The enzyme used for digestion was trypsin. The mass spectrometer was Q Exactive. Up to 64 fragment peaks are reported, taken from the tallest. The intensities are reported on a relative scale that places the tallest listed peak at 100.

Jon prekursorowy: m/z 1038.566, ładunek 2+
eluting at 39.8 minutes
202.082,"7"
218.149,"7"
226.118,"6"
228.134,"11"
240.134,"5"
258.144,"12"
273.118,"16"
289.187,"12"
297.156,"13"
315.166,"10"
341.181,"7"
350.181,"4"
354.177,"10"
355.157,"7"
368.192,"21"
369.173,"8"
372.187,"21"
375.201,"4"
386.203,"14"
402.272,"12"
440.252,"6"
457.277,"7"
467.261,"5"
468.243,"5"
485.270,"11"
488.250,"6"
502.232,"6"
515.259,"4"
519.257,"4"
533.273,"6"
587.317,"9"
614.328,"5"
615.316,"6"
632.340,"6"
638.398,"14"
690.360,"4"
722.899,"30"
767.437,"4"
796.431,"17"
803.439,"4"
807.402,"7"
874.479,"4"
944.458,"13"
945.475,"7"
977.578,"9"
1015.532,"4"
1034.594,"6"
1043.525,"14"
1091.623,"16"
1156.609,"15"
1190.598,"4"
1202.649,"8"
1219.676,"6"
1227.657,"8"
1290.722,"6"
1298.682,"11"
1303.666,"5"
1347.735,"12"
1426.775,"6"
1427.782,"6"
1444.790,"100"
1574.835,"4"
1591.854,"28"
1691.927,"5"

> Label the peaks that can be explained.
218.149 (y2) | 289.187 (y3) | 402.272 (y4) | 638.398 (y6) | 767.437 (y7) | 977.578 (y9) | 1034.594 (y10) | 1091.623 (y11) | 1219.676 (y12) | 1290.722 (y13) | 1347.735 (y14) | 1444.790 (y15) | 722.899 (y15^2+) | 1591.854 (y16) | 796.431 (y16^2+) | 228.134 (b2) | 315.166 (b3) | 386.203 (b4) | 485.270 (b5) | 632.340 (b6) | 1202.649 (y12-NH3) | 1426.775 (y15-H2O) | 1574.835 (y16-NH3) | 297.156 (b3-H2O) | 368.192 (b4-H2O) | 369.173 (b4-NH3) | 467.261 (b5-H2O) | 468.243 (b5-NH3) | 614.328 (b6-H2O) | 615.316 (b6-NH3) | 457.277 (a5) | 202.082 (internal NS) | 226.118 (internal PGA) | 240.134 (internal SAV-H2O) | 258.144 (internal SAV) | 273.118 (internal NSA) | 354.177 (internal PGAQ) | 372.187 (internal NSAV) | 1427.782 (y15-H2O isotope)

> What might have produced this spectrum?
LNSAVFPGAQGGPLEHVIAAK (near certain, 98%)

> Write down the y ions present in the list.
y2, y3, y4, y6, y7, y9, y10, y11, y12, y13, y14, y15 and y16.

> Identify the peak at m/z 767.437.
The ion y7 accounts for m/z 767.437: the last 7 residues (EHVIAAK), charge 1+.

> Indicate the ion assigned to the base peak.
The peak at m/z 1444.790 belongs to y15, i.e. the last 15 residues (PGAQGGPLEHVIAAK), charge 1+.